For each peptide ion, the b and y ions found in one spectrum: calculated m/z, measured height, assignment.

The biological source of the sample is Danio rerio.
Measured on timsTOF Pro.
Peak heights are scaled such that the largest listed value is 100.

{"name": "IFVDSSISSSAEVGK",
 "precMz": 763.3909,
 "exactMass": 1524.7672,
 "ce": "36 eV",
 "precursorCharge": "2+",
 "mz": [204.134,261.160,303.203,360.228,432.245,475.255,503.282,562.287,590.314,649.319,677.346,762.403,764.378,849.435,877.463,964.495,1051.527,1166.554,1223.579,1265.622,1412.690],
 "rel_int": [71,100,37,21,48,55,37,9,38,41,28,64,72,30,54,20,40,25,9,10,22],
 "ion": ["y2","b2","y3","b3","y4","b4","y5","b5","y6","b6","y7","b7","y8","b8","y9","y10","y11","y12","b12","y13","y14"]}

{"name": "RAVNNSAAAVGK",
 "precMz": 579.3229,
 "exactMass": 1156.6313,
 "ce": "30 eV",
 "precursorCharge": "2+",
 "mz": [204.134,303.203,327.214,374.240,441.257,445.277,516.314,555.300,603.346,642.332,713.369,717.389,784.406,831.432,855.443,954.512,1001.537,1011.533],
 "rel_int": [13,25,10,24,8,19,12,17,29,21,47,3,78,2,100,32,6,12],
 "ion": ["y2","y3","b3","y4","b4","y5","y6","b5","y7","b6","b7","y8","b8","y9","b9","b10","y11","b11"]}

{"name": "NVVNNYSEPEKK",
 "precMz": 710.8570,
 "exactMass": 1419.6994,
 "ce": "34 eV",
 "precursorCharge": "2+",
 "mz": [214.119,275.208,313.187,404.250,427.230,501.303,541.273,630.346,704.336,717.378,791.368,880.441,920.411,994.484,1108.527,1146.506,1207.595],
 "rel_int": [44,35,28,28,13,100,7,17,5,29,12,12,15,5,17,6,12],
 "ion": ["b2","y2","b3","y3","b4","y4","b5","y5","b6","y6","b7","y7","b8","y8","y9","b10","y10"]}

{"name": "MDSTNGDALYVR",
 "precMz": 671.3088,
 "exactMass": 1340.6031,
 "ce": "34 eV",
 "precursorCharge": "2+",
 "mz": [247.075,274.187,334.107,435.154,437.251,549.197,550.335,606.219,621.372,721.246,736.399,792.283,793.420,905.367,907.463,1008.511,1095.543,1167.499,1210.570],
 "rel_int": [54,34,20,15,95,29,65,13,87,21,45,16,100,6,43,13,27,5,22],
 "ion": ["b2","y2","b3","b4","y3","b5","y4","b6","y5","b7","y6","b8","y7","b9","y8","y9","y10","b11","y11"]}

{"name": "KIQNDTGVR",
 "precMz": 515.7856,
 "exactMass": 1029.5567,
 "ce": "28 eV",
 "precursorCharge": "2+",
 "mz": [242.186,331.209,370.245,432.257,484.288,547.283,599.315,661.326,757.384,789.385,856.452,902.469],
 "rel_int": [41,32,48,100,30,26,36,58,10,71,11,65],
 "ion": ["b2","y3","b3","y4","b4","y5","b5","y6","b7","y7","b8","y8"]}

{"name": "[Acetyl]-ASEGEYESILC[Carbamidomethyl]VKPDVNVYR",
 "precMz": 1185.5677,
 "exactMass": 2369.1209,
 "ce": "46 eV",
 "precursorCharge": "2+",
 "mz": [330.130,338.182,387.151,516.194,551.294,650.362,679.257,808.300,862.442,895.332,990.537,1121.500],
 "rel_int": [100,17,76,14,78,84,81,56,32,33,56,68],
 "ion": ["b3","y2","b4","b5","y4","y5","b6","b7","y7","b8","y8","b10"]}